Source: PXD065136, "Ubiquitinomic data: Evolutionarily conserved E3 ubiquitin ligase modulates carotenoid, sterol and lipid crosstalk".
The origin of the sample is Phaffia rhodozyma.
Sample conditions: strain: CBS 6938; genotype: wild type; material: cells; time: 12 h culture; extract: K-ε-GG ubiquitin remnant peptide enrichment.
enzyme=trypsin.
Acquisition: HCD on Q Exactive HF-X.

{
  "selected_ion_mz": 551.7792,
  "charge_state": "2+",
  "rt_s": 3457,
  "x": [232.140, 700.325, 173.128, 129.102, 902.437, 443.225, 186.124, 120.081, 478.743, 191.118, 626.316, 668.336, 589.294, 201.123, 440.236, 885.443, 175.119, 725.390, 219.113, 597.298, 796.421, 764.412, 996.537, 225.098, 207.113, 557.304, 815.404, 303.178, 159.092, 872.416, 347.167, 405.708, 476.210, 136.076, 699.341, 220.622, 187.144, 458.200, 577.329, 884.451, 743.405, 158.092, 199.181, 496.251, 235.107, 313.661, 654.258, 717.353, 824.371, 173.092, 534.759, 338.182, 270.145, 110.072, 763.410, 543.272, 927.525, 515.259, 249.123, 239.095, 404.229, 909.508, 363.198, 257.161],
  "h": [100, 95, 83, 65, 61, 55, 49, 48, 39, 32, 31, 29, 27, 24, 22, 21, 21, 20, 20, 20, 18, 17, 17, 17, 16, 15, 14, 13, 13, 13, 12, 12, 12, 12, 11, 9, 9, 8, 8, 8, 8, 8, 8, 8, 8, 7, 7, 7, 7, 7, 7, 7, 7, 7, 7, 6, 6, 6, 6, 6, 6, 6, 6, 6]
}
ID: SISFATASYR, probability 99%
Calculated monoisotopic mass: 1101.5455 Da; Mass error: -1.5 ppm; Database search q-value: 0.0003; Neutral mass: 1101.544 Da
What each peak is:
y1	175.119
y2	338.182
y4	496.251
y5	597.298
y6	668.336
y7	815.404
y8	902.437
b2	201.123
y1-NH3	158.092
b3-H2O	270.145
b6-H2O	589.294
a2	173.128
p-NH3++	543.272
immonium F	120.081
immonium Y	136.076
Apparently also in the isolation window: KAGSNVVSLAVWHGAR (3+), giving b3 257.161, y3 303.178, y4 440.236, b6 557.304, y5 626.316, b8 743.405, y7 796.421, y8 909.508, b10 927.525, y9 996.537